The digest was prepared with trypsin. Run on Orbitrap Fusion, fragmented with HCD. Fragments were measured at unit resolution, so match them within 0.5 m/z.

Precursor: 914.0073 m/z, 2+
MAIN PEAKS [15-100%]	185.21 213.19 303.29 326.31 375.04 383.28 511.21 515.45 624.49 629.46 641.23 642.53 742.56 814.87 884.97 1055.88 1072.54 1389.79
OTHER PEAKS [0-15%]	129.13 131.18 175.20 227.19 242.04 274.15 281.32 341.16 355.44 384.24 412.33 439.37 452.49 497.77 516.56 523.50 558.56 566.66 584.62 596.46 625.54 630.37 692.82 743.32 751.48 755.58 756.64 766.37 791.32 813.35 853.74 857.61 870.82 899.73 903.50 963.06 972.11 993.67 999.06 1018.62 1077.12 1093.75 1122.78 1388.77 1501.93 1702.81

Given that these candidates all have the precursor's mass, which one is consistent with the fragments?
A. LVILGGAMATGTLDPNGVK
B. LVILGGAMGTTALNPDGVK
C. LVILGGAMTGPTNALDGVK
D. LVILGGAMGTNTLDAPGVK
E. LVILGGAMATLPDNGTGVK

Best fit: B
Count of matched b and y ions: 13 for A, 15 for B, 11 for C, 11 for D and 11 for E.

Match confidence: secure, 99%
Peak annotations: 303.29 y3; 515.45 y5; 629.46 y6; 742.56 y7; 813.35 y8; 1072.54 y11; 1388.77 y15; 1501.93 y16; 751.48 y16++; 857.61 y18++; 213.19 b2; 326.31 b3; 439.37 b4; 624.49 b7; 755.58 b8; 129.13 y1-H2O; 185.21 a2; 596.46 a7; 516.56 y5 iso1; 630.37 y6 iso1